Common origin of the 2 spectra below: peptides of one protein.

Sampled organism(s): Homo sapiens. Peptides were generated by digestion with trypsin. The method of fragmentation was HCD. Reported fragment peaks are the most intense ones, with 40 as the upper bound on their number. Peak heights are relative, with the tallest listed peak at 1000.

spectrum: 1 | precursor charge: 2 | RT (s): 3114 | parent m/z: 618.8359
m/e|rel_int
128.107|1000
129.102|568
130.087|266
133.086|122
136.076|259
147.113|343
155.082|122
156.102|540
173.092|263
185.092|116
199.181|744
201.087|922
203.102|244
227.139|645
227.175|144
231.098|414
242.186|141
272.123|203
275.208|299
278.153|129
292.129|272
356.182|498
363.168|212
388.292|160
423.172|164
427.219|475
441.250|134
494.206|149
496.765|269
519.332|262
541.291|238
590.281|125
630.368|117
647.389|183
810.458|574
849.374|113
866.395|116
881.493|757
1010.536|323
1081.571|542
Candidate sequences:
#1 [Acetyl]-IAEAYQMLKK (confidence 0.99)
What each peak is: 147.113: y1, 275.208: y2, 388.292: y3, 519.332: y4, 647.389: y5, 810.458: y6, 881.493: y7, 441.250: y7^2+, 1010.536: y8, 1081.571: y9, 541.291: y9^2+, 156.102: b1, 227.139: b2, 356.182: b3, 427.219: b4, 590.281: b5, 849.374: b7, 129.102: y1-H2O, 130.087: y1-NH3, 630.368: y5-NH3, 496.765: y8-H2O^2+, 128.107: a1, 173.092: internal-AE-CO, 201.087: internal-AE, 242.186: internal-LK, 272.123: internal-AEA, 292.129: internal-YQ, 363.168: internal-AYQ, 423.172: internal-YQM, 494.206: internal-AYQM, 136.076: imm. Y

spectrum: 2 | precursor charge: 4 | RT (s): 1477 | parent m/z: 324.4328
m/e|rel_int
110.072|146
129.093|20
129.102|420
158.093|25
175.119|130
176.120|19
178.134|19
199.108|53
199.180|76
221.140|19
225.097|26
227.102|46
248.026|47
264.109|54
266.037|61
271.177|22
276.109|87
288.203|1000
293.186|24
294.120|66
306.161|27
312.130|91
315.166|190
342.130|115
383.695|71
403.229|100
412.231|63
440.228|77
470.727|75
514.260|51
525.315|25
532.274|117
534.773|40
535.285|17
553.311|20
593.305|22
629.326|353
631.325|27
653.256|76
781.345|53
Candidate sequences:
#1 LLKSSHPEDLR (confidence 0.99)
What each peak is: 175.119: y1, 288.203: y2, 403.229: y3, 532.274: y4, 629.326: y5, 315.166: y5^2+, 383.695: y6^2+, 470.727: y8^2+, 534.773: y9^2+, 158.093: y1-NH3, 271.177: y2-NH3, 514.260: y4-H2O, 306.161: y5-H2O^2+, 199.180: a2, 199.108: internal-PE-CO, 225.097: internal-SH, 227.102: internal-PE, 294.120: internal-SSH-H2O, 312.130: internal-SSH, 342.130: internal-PED, 440.228: internal-KSSH, 110.072: imm. H

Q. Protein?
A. ADP-ribosylation factor-binding protein GGA1 (GGA1, Q9UJY5).

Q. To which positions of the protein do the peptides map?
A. IAEAYQMLKK (132-141), LLKSSHPEDLR (181-191).

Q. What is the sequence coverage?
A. Together they cover 21 out of 639 residues (3%).